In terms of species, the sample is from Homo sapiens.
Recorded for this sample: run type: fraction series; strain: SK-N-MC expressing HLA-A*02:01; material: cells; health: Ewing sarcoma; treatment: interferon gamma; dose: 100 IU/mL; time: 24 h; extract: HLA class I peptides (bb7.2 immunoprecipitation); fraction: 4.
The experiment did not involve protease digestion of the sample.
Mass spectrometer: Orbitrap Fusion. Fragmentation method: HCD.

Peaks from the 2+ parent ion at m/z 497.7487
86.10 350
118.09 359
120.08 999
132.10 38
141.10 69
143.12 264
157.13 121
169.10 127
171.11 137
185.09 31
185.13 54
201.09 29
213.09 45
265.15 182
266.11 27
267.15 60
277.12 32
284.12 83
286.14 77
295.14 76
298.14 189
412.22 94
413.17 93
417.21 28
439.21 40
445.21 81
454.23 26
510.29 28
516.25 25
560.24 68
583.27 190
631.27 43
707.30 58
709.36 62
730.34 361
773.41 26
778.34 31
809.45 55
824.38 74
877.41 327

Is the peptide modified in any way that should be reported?
No, none.

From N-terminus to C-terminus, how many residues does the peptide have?
Peptide length = 9 residues.

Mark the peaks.
  118.09 y1 +V
  265.15 y2 +F
  412.22 y3 +F
  709.36 y6 +PAE
  824.38 y7 +D
  171.11 b2 +AV
  286.14 b3 +D
  454.23 b5 +PA
  583.27 b6 +E
  730.34 b7 +F
  877.41 b8 +F
  143.12 a2
  141.10 int. PA-CO
  169.10 int. PA
  185.09 int. DP-CO
  201.09 int. AE
  213.09 int. DP
  267.15 int. FF-CO
  277.12 int. EF
  284.12 int. DPA
  295.14 int. FF
  298.14 int. PAE
  413.17 int. DPAE
  445.21 int. PAEF
  120.08 immonium F

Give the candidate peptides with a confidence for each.
AVDPAEFFV (99%)

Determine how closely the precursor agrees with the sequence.
The calculated m/z comes out at 497.7477, for an error of +2.1 ppm.

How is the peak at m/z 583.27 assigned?
The signal at m/z 583.27 corresponds to b6, namely the first 6 residues (AVDPAE), charge 1+.

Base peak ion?
For m/z 120.08, the assignment is immonium F: the immonium ion of phenylalanine.